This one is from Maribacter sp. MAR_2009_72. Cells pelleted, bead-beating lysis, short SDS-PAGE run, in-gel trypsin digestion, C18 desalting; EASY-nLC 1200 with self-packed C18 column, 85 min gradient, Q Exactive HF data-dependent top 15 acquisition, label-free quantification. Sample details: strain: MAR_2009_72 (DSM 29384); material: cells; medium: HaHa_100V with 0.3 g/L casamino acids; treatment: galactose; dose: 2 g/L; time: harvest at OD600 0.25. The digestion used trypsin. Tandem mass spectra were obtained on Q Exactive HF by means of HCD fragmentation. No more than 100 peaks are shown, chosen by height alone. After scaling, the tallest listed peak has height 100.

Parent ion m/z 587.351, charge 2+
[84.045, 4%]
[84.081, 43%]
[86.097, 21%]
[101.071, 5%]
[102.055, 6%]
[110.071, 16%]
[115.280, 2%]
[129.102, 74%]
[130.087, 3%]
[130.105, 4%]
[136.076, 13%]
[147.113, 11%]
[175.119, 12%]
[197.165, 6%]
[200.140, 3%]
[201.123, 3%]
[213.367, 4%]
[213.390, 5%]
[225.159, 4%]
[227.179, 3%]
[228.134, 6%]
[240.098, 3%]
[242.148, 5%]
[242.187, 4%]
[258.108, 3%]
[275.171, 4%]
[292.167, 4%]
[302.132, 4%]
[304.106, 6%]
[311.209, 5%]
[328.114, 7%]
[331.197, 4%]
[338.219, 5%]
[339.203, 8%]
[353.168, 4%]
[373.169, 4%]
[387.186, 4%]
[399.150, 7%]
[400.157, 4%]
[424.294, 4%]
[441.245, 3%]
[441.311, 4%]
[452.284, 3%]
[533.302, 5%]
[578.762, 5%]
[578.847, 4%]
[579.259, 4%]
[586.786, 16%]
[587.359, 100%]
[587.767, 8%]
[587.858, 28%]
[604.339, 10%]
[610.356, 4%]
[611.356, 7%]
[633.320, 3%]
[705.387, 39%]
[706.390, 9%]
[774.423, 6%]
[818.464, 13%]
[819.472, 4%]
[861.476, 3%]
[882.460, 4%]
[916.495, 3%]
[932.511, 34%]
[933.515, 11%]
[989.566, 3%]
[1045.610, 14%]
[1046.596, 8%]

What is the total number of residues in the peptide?
Peptide length = 11 residues.

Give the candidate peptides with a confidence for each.
KLNITAATVSR [almost certain]

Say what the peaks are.
imm K-NH3 84.081 | imm L/I 86.097 | y1+ 175.119 | b2-NH3+ 225.159 | b2+ 242.187 | b3-H2O+ 338.219 | b3-NH3+ 339.203 | b4-NH3+ 452.284 | y5+ 533.302 | y6+ 604.339 | y7+ 705.387 | y7+ 13C 706.390 | y8+ 818.464 | y8+ 13C 819.472 | y9+ 932.511 | y9+ 13C 933.515 | y10+ 1045.610

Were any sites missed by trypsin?
The sequence shows 1: after K1.

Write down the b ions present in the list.
b2.

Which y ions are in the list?
y1, y5, y6, y7, y8, y9 and y10.

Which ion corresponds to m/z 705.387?
m/z 705.387 is assigned as y7+, that is, the last 7 residues (TAATVSR), charge 1+.